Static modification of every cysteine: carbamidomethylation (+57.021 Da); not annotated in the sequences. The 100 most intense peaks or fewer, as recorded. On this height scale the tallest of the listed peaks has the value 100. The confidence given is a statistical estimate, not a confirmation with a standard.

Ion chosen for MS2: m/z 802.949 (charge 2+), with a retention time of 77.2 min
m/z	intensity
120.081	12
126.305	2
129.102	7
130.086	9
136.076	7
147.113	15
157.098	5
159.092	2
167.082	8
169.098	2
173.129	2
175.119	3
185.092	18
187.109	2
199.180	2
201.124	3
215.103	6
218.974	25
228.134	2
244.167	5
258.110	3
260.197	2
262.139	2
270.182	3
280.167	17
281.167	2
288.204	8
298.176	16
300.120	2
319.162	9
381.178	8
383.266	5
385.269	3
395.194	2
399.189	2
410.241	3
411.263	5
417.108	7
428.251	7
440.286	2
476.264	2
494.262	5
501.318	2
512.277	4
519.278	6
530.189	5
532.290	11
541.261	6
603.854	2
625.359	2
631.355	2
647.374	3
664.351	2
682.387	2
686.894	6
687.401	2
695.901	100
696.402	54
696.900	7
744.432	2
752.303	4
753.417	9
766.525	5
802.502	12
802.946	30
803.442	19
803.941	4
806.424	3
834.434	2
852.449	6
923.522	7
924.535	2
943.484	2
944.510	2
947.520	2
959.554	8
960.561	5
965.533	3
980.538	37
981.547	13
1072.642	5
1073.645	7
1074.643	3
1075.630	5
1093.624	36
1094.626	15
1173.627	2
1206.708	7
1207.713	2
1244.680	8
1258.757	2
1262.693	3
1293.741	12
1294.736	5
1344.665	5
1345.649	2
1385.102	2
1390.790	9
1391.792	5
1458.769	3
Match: unknown
Observed mass: 1603.883 Da

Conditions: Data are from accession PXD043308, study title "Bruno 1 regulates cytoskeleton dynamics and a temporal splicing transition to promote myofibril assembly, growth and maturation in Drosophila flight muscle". The sample was obtained from Drosophila melanogaster. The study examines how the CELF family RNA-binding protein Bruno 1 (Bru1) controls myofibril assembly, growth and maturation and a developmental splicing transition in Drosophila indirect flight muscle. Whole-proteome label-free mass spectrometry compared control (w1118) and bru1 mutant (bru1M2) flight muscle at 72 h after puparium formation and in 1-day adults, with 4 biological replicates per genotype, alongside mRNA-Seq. Sample conditions: material: flight muscle. The digest was prepared with trypsin. Instrument = Q Exactive HF; fragmentation = HCD.